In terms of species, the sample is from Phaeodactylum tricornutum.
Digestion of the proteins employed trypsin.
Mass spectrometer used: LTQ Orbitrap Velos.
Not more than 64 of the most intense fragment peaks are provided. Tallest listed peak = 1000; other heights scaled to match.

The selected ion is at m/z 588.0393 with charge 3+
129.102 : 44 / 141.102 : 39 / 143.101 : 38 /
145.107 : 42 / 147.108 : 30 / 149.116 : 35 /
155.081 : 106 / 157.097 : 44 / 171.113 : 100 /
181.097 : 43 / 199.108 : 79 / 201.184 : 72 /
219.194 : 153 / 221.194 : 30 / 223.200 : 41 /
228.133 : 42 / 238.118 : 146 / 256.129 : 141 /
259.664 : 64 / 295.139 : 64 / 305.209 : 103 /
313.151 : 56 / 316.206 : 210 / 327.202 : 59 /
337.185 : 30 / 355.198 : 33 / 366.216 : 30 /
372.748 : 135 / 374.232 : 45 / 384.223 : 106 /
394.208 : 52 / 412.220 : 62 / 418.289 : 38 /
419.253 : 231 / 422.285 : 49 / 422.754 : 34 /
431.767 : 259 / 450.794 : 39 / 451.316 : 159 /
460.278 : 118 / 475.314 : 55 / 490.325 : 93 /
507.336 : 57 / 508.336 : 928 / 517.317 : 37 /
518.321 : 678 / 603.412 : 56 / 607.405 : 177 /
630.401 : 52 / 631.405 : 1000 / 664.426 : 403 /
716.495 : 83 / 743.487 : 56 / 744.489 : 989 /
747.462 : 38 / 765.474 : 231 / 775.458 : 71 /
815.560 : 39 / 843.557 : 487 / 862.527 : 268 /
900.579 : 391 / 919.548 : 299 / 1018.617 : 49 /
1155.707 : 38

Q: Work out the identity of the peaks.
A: 631.41 b3, 744.49 b4, 508.34 y2, 518.32 b2, 843.56 b5, 664.43 y4, 900.58 b6, 919.55 y7, 862.53 y6, 431.77 y6^2, 419.25 b1, 765.47 y5, 607.41 y3, 451.32 y1, 238.12 int GPT-H2O, 256.13 int GPT, 460.28 y7^2, 155.08 int GP, 305.21 cleaved tag, 171.11 int PT-CO, 490.33 a2, 716.50 a4, 199.11 int PT, 412.22 int PTGVG, 603.41 a3, 313.15 int GPTG, 1018.62 y8, 374.23 y5-H2O^2, 129.10 int VG-CO, 157.10 int VG, 181.10 int PT-H2O, 815.56 a5, 747.46 y5-H2O, 1155.71 b9, 355.20 int VGPT

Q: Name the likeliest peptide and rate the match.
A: [+304.2054]-NVLLVGPTGVGK[+304.2054]
Conf.: 99%

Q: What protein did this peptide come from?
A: MCM C-terminal AAA(+) ATPase domain-containing protein (PTTT1_LOCUS44599, A0A8J9SE90), residues 49 to 60.

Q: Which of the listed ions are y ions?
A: y1, y2, y3, y4, y5, y6, y7 and y8.

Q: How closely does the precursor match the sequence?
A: The theoretical m/z is 588.0397, which gives an error of -0.7 ppm.

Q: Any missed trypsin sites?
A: Count: 0.